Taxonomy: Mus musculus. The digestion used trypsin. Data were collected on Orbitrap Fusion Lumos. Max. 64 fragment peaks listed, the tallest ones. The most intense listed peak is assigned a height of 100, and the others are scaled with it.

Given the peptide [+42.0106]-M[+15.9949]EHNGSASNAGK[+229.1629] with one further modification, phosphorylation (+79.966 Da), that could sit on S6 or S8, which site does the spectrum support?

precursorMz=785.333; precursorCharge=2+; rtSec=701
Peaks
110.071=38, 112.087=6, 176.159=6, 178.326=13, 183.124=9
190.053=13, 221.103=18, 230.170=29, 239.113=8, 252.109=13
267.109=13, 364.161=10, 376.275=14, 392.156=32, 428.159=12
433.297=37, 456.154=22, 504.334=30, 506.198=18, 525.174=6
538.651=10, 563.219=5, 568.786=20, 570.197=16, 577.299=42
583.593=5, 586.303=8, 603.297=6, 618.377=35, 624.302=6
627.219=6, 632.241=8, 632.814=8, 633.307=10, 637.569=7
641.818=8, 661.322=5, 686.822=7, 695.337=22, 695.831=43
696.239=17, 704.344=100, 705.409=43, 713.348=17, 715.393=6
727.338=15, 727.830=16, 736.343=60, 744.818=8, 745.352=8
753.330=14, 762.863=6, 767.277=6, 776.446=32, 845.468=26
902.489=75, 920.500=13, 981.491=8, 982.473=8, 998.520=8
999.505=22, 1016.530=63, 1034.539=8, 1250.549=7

Localized to S6: [+42.0106]-M[+15.9949]EHNGS[+79.9663]ASNAGK[+229.1629]. The ion evidence from y5 at 705.409 and y6 at 776.446 matches a modified S6 and not a modification on S8.

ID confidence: confident
Ions assigned: y1 = 376.275, y2 = 433.297, y3 = 504.334, y4 = 618.377, y5 = 705.409, y6 = 776.446, b1 = 190.053, b3 = 456.154, b4 = 570.197, b5 = 627.219, y7-H3PO4 = 845.468, y8-H3PO4 = 902.489, y9-H3PO4 = 1016.530, y10-H3PO4++ = 577.299, y11-H3PO4++ = 641.818, b3-CH4SO = 392.156, b4-CH4SO = 506.198, b5-CH4SO = 563.219, b6-H3PO4 = 696.239, b7-H3PO4 = 767.277, a3 = 428.159, p-H3PO4++ = 736.343, p-CH4SO++ = 753.330, int. EH-CO = 239.113, int. HN = 252.109, int. EH = 267.109, H immonium = 110.071, cleaved tag = 230.170